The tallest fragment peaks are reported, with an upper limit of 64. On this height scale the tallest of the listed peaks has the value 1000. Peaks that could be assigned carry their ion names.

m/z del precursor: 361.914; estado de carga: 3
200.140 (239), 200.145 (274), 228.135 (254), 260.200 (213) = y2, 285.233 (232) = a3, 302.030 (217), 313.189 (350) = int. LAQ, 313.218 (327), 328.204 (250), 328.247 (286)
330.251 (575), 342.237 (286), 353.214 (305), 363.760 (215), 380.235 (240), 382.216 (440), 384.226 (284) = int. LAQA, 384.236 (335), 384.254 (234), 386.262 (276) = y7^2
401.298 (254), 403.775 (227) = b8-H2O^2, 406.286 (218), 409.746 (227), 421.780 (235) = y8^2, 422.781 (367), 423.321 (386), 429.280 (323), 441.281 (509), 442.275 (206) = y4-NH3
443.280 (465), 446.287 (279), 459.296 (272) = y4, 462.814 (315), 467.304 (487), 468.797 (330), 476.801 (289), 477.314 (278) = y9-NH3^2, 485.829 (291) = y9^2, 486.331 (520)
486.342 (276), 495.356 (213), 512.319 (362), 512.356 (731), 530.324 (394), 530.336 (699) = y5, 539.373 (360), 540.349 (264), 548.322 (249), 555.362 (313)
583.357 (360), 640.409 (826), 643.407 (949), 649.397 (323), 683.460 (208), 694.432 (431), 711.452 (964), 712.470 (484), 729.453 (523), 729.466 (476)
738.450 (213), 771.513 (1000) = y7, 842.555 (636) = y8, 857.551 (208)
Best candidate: LKAKLAQAKL - confident
Mods: none; Elemental formula: C50H94N14O12; Calculated mass: 1082.7176 Da; Intensity explained: 22%; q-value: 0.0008; Protein: Isocitrate dehydrogenase [NADP] cytoplasmic (Idh1, O88844); Position in protein: 405-414; Protein's organism: Mus musculus; Neutral mass: 1082.720 Da; Residues the ladder does not order: K4-L5, Q7-A8, K9-L10

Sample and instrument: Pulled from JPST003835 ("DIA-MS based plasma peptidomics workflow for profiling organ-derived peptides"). The analysed material came from Mus musculus. These peptides were analyzed without prior protease digestion. MS used: timsTOF HT.